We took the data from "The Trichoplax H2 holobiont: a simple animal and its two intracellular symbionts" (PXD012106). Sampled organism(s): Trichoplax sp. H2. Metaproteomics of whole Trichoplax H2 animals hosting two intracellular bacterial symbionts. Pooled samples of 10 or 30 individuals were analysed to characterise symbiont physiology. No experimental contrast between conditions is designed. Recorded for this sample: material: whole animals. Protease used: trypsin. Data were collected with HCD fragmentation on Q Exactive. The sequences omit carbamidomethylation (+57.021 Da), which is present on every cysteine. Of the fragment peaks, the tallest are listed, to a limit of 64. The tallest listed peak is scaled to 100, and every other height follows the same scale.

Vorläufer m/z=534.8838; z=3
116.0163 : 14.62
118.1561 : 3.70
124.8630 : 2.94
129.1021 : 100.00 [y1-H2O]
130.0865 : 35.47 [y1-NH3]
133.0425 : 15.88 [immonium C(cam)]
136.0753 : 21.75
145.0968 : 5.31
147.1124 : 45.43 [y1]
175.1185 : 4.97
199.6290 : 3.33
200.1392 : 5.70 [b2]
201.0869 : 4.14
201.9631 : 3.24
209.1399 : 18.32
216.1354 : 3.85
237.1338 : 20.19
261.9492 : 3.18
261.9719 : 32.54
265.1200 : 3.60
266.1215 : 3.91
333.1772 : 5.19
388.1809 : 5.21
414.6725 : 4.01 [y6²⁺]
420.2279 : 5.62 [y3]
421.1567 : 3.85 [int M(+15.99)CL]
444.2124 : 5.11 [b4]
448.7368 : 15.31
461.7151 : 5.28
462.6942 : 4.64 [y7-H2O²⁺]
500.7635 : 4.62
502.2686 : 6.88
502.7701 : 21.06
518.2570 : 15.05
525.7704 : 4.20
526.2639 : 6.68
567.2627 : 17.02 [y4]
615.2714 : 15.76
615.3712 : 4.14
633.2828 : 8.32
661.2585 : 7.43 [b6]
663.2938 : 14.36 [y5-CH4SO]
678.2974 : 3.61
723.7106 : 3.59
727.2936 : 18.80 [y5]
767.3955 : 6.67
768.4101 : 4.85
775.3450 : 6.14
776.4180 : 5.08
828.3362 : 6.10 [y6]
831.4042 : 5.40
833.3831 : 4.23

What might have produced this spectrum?
KAEDGCNTCM(+15.99)CLK [99%]

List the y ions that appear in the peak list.
y1, y3, y4, y5 and y6.

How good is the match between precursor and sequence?
With a calculated m/z of 534.8841, the error comes to -0.7 ppm.